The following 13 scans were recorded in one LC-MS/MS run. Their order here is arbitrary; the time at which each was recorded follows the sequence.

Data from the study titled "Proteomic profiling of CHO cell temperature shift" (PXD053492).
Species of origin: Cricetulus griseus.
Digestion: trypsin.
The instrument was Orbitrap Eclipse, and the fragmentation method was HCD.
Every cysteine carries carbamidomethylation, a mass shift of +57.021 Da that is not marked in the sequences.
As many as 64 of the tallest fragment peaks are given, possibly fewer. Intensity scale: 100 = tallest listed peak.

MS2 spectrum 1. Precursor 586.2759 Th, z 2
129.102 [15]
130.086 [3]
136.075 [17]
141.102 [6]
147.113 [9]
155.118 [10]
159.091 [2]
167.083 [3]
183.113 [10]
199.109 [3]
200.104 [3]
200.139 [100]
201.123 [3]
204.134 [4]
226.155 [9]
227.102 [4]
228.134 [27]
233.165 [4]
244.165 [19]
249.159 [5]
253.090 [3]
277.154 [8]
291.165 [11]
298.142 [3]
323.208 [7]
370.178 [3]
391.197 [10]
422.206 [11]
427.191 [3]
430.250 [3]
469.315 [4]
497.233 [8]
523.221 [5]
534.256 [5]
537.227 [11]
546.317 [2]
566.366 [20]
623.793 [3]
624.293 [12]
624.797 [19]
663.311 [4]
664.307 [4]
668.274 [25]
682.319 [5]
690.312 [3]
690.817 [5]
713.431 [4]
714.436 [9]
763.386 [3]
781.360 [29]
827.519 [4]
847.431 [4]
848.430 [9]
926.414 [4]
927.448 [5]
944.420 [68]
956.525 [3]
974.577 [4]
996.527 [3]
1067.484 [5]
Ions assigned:
mz,ion
129.102,y1-H2O
130.086,y1-NH3
136.075,immonium Y
147.113,y1
200.139,a2
204.134,y2
228.134,b2
249.159,internal IY-CO
277.154,internal IY
291.165,y3
391.197,b3
422.206,y4
523.221,internal YLMD
537.227,y5
668.274,y6
781.360,y7
926.414,y8-H2O
944.420,y8
Best match: NIYLMDMSGK [high]
Eluted at 79.7 min

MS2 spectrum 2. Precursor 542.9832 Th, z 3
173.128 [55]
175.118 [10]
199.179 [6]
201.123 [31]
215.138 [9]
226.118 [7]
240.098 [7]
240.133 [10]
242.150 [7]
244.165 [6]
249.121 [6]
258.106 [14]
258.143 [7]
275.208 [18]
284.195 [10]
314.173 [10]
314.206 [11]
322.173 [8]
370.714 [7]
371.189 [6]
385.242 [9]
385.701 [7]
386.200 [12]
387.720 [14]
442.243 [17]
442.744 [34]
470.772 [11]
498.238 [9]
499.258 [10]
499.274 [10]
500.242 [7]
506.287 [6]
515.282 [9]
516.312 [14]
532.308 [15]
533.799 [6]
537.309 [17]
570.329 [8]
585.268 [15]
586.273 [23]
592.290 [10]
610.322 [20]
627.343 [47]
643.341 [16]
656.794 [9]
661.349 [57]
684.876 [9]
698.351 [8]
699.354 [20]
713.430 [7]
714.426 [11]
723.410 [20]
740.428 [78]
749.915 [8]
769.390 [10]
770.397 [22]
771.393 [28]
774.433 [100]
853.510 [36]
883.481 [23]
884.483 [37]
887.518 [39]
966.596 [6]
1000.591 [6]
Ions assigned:
mz,ion
240.098,internal QE-H2O
242.150,internal LQ
258.106,internal QE
258.143,y4-NH3^2
275.208,y2
314.173,b5^2
322.173,y5-H2O^2
370.714,b6^2
371.189,internal LQE
386.200,internal QEK
387.720,y6^2
515.282,y4-NH3
532.308,y4
537.309,precursor-NH3^3
610.322,b5-NH3
627.343,b5
643.341,y5-H2O
661.349,y5
684.876,y11-NH3^2
740.428,b6
749.915,y12^2
774.433,y6
853.510,b7
887.518,y7
966.596,b8
1000.591,y8
Best match: KLQEQLLLEQEKK [high]
Probably mixed in: SILALSHEGR (2+, m/z 541.80): y1 175.118, b2 201.123, b3 314.206, b4 385.242, y4 498.238, y5 585.268, y6 698.351, y7 769.390
Eluted at 44.8 min

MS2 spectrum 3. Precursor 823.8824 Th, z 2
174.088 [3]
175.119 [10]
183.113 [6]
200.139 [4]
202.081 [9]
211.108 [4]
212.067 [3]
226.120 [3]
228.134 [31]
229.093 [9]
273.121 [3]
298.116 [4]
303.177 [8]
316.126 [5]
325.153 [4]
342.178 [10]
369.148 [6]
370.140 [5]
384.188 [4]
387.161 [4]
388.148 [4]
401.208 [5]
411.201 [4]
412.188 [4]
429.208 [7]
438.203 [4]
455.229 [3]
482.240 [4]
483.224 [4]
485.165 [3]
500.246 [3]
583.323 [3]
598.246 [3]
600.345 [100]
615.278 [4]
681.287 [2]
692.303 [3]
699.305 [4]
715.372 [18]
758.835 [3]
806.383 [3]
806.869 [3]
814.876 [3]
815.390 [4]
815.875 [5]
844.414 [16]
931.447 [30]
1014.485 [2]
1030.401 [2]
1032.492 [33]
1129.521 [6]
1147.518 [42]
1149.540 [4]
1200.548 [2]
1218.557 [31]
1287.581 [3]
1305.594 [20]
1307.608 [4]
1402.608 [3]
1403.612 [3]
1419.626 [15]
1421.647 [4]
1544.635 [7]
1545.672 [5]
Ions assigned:
mz,ion
174.088,internal NS-CO
175.119,y1
200.139,a2
202.081,internal NS
211.108,b2-NH3
228.134,b2
229.093,internal NN
273.121,internal NSA
298.116,internal NNS-H2O
303.177,y2
316.126,internal NNS
325.153,b3-NH3
342.178,b3
387.161,internal NNSA
388.148,internal NSAD
411.201,b4-H2O
429.208,b4
482.240,b5-H2O
500.246,b5
583.323,y5-NH3
598.246,b6-NH3
600.345,y5
615.278,b6
715.372,y6
758.835,y14-NH3^2
814.876,precursor-H2O^2
844.414,y7
931.447,y8
1014.485,y9-H2O
1030.401,b10-NH3
1032.492,y9
1147.518,y10
1200.548,y11-H2O
1218.557,y11
1287.581,y12-H2O
1305.594,y12
1402.608,y13-NH3
1403.612,y13-NH3 M+1
1419.626,y13
Best match: INNSADTSEDPSLQR [high]
Eluted at 40.5 min

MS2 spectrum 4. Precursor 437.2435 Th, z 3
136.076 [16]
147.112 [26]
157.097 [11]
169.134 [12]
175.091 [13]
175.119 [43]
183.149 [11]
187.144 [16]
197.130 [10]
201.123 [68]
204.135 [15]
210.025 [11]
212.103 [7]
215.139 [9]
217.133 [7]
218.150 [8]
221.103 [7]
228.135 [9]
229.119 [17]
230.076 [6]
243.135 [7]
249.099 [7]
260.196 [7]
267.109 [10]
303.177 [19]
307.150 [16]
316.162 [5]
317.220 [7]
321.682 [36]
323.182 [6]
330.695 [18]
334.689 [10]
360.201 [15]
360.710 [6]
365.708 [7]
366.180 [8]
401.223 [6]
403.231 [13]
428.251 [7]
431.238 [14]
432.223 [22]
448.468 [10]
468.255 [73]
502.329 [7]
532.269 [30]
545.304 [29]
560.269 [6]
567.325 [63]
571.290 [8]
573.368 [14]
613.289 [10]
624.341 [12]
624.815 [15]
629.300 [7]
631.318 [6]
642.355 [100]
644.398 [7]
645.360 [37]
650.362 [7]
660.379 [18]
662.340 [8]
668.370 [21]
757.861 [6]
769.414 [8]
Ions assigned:
mz,ion
169.134,internal PV-CO
175.119,y1
197.130,internal PV
201.123,internal VT
215.139,internal LE-CO
243.135,internal LE
303.177,y2
321.682,y5^2
334.689,b6^2
431.238,precursor-H2O^3
432.223,y3
468.255,b4
545.304,y4
567.325,b5
624.341,y5-H2O
642.355,y5
650.362,b6-H2O
668.370,b6
Best match: RPVDVTPLEQR [high]
Eluted at 44.0 min

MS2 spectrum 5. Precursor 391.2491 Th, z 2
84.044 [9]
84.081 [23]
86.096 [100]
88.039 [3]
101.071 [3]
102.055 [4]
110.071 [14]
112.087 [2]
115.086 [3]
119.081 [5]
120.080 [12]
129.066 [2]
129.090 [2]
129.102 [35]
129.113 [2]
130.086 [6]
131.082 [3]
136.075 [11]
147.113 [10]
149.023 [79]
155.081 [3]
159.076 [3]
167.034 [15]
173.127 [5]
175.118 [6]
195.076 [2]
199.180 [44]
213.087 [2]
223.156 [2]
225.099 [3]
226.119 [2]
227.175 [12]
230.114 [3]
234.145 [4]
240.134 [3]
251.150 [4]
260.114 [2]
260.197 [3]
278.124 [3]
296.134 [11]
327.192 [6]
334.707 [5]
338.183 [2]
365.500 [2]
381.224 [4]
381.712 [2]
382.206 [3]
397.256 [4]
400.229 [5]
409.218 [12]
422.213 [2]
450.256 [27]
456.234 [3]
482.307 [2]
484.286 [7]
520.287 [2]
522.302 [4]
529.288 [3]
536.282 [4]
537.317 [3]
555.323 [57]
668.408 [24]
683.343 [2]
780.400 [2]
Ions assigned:
mz,ion
84.081,immonium K-NH3
86.096,immonium L/I
110.071,immonium H
129.102,y1-H2O
130.086,y1-NH3
131.082,internal AS-CO
147.113,y1
159.076,internal AS
199.180,a2
223.156,internal HL-CO
225.099,internal SH
227.175,b2
251.150,internal HL
260.197,y2
278.124,internal ASH-H2O
296.134,internal ASH
334.707,y6^2
338.183,internal SHL
397.256,y3
409.218,internal LASH
484.286,y4
522.302,b5
537.317,y5-H2O
555.323,y5
668.408,y6
Best match: LLASHLK [high]
Eluted at 24.7 min

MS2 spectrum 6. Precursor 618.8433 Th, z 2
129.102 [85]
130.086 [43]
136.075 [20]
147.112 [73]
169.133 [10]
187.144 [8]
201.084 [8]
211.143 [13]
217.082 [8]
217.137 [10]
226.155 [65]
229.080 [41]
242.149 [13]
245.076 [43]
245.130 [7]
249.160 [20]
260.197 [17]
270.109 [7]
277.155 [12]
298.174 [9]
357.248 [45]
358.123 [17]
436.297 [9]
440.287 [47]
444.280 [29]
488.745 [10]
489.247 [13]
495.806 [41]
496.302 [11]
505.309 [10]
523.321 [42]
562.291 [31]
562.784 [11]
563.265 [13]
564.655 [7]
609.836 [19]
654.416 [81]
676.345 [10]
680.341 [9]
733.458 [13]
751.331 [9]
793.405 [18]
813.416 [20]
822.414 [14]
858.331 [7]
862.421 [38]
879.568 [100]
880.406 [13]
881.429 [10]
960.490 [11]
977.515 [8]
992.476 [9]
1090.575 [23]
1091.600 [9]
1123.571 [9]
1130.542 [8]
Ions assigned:
mz,ion
129.102,y1-H2O
130.086,y1-NH3
147.112,y1
201.084,a2
211.143,internal PI
217.082,internal DE-CO
226.155,internal PK
229.080,b2
245.076,internal DE
260.197,y2
298.174,internal PIS
357.248,y3
358.123,b3
440.287,y8^2
444.280,y4
489.247,b9^2
495.806,y9-H2O^2
523.321,internal PKPIS
609.836,precursor-H2O^2
654.416,y6
793.405,b7
862.421,b8-H2O
879.568,y8
1090.575,b10
Best match: [Acetyl]-ADEPKPISPLK [high]
Eluted at 59.6 min

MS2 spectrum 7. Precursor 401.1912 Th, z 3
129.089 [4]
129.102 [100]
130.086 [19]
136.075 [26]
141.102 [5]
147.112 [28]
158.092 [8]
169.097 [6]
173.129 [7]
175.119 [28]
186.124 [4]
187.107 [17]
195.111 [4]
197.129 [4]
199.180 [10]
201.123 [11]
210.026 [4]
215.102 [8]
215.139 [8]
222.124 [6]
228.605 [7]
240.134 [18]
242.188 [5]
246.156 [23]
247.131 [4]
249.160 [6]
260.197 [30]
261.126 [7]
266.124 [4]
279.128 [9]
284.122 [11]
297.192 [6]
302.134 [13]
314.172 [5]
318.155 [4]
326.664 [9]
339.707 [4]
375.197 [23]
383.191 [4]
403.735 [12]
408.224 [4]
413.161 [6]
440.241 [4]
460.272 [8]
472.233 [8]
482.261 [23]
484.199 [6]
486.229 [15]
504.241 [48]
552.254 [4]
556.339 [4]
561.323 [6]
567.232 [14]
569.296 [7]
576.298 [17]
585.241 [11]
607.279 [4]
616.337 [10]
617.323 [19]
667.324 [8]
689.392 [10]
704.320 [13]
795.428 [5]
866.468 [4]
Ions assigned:
mz,ion
158.092,y1-NH3
175.119,y1
246.156,y2
266.124,b3
284.122,b6-H2O^2
375.197,y3
413.161,b4
484.199,b5
486.229,y4-H2O
504.241,y4
567.232,b6-H2O
585.241,b6
617.323,y5
Best match: AGHM[Oxidation]ATLEEAR [high]
Eluted at 29.2 min

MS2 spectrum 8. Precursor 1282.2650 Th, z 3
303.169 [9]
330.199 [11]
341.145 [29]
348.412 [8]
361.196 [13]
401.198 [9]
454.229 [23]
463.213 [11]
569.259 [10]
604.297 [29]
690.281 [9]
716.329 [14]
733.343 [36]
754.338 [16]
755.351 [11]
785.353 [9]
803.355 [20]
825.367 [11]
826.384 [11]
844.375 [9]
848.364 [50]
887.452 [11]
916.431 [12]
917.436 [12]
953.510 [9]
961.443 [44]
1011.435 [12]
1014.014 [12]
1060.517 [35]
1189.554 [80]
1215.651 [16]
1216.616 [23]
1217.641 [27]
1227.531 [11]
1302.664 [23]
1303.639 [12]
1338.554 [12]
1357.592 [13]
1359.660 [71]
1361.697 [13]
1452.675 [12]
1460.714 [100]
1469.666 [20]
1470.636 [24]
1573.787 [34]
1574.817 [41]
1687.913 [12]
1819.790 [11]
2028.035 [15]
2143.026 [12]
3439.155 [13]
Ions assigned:
mz,ion
341.145,internal PEN
361.196,y2
401.198,internal TGIE
454.229,internal PENL
463.213,b4
604.297,y4
733.343,y5
754.338,b6
825.367,b7
848.364,y6
961.443,y7
1011.435,b9
1014.014,y17^2
1060.517,y8
1189.554,y9
1227.531,b11
1302.664,y10
1338.554,b12-H2O
1359.660,y11
1460.714,y12
1469.666,b13
1573.787,y13
Best match: ALYDYQAADDTEISFDPENLITGIEVIDEGWWR [high]
Eluted at 146.1 min

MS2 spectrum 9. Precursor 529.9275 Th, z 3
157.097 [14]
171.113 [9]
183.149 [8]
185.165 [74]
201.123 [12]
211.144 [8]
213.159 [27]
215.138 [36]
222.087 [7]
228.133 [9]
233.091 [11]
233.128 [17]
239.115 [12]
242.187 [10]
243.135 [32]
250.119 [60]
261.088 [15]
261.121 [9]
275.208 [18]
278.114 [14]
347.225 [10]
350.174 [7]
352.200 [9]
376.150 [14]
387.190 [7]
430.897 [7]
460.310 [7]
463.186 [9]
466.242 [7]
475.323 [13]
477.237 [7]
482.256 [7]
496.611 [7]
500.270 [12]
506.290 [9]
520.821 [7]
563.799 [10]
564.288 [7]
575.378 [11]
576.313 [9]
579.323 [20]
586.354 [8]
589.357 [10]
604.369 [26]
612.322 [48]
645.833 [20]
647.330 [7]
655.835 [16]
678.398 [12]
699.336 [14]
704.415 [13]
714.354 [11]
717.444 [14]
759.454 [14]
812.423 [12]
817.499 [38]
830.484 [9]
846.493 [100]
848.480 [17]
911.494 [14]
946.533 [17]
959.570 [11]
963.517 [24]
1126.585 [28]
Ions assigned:
mz,ion
250.119,a2
261.088,b2-NH3
275.208,y2
278.114,b2
376.150,internal PYD
475.323,y4
482.256,y8^2
563.799,y9^2
586.354,y5-H2O
604.369,y5
612.322,y10^2
647.330,y11-NH3^2
655.835,y11^2
717.444,y6
830.484,y7-H2O
848.480,y7
963.517,y8
1126.585,y9
Best match: NYSPYDMLESIKK [high]
Eluted at 85.1 min

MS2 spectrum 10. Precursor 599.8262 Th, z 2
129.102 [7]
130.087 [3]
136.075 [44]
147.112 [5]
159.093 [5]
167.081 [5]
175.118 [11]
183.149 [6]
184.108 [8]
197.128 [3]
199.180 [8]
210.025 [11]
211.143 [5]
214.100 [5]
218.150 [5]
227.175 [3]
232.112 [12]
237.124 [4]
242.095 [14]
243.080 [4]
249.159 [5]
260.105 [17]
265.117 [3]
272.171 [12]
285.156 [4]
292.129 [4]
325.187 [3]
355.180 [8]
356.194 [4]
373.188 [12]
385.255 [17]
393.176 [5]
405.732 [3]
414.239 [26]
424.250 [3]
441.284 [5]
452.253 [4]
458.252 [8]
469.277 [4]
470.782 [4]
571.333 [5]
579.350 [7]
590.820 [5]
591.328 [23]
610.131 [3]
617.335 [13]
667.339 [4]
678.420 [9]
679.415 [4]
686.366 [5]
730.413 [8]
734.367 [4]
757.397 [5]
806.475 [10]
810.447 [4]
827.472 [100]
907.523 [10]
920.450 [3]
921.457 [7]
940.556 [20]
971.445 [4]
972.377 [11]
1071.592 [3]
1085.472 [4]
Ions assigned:
mz,ion
129.102,y1-H2O
130.087,y1-NH3
136.075,immonium Y
147.112,y1
218.150,y2
292.129,b3
393.176,b4
579.350,y5
590.820,precursor-H2O^2
678.420,y6
806.475,y7
907.523,y8
Best match: GAYTQVTFLAK [high]
Eluted at 72.5 min

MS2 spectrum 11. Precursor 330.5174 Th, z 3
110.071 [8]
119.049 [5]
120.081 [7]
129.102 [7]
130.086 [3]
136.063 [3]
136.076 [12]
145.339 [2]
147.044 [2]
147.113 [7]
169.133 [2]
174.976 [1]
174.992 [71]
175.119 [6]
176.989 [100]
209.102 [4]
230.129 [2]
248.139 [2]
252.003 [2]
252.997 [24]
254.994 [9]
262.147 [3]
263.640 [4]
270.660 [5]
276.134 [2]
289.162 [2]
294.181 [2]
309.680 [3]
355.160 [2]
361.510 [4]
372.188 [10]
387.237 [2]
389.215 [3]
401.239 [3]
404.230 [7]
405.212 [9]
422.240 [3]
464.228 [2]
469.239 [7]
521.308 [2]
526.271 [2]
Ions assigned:
mz,ion
120.081,immonium F
129.102,y1-H2O
130.086,y1-NH3
147.113,y1
294.181,y2
309.680,y5^2
355.160,b3-NH3
372.188,b3
404.230,y3-H2O
405.212,y3-NH3
422.240,y3
469.239,b4
521.308,y4
Best match: KENPVQFK [high]
Eluted at 24.6 min

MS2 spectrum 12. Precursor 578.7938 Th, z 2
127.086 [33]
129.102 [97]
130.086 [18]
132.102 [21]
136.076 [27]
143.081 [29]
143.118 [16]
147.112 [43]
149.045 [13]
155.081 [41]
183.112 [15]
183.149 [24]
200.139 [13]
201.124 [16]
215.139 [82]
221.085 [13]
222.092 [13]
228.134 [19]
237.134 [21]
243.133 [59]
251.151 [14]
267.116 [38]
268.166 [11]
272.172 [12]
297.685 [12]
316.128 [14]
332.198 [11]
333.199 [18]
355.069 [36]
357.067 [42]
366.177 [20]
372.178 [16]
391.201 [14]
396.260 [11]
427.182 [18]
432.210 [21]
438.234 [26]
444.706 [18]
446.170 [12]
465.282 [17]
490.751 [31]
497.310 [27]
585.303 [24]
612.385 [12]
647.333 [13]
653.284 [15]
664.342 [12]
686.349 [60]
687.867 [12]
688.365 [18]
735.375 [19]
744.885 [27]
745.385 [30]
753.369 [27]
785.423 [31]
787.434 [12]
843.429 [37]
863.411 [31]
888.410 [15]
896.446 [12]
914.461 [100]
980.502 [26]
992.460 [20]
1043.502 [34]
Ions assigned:
mz,ion
129.102,y1-H2O
130.086,y1-NH3
147.112,y1
215.139,a2
243.133,b2
372.178,b3
438.234,y4
585.303,y5
686.349,y6
785.423,y7
863.411,b8
896.446,y8-H2O
914.461,y8
1043.502,y9
Best match: LEEVTFSGFK [high]
Eluted at 79.6 min

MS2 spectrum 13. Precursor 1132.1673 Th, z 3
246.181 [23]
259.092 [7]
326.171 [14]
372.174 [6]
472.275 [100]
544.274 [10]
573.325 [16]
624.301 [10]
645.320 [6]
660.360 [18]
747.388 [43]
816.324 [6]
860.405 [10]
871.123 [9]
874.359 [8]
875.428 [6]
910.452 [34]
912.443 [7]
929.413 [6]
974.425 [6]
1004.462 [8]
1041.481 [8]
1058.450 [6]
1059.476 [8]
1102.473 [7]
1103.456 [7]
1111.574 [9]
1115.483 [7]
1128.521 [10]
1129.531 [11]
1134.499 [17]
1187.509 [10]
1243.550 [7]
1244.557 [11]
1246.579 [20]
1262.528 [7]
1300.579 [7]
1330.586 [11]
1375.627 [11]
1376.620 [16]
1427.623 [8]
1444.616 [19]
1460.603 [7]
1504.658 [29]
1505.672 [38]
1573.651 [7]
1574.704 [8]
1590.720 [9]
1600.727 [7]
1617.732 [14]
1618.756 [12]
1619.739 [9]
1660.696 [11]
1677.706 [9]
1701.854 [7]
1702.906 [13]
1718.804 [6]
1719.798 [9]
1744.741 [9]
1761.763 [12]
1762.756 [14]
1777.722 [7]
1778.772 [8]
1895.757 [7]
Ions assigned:
mz,ion
246.181,y2
259.092,internal EE
326.171,internal PEV
372.174,internal EEL
472.275,y4
544.274,b5
573.325,y5
645.320,b6
660.360,y6
747.388,y7
875.428,b8
910.452,y8
1004.462,b9
1115.483,b10-H2O
1187.509,y21-NH3^2
1246.579,b11
1375.627,b12
1376.620,b12 M+1
1460.603,y13
1504.658,b13
1505.672,b13 M+1
1617.732,b14
1718.804,b15
1719.798,b15 M+1
1777.722,y16
Best match: IGFPETTEEELEEITSENSDSM[Oxidation]YSSTPEVK [high]
Eluted at 120.4 min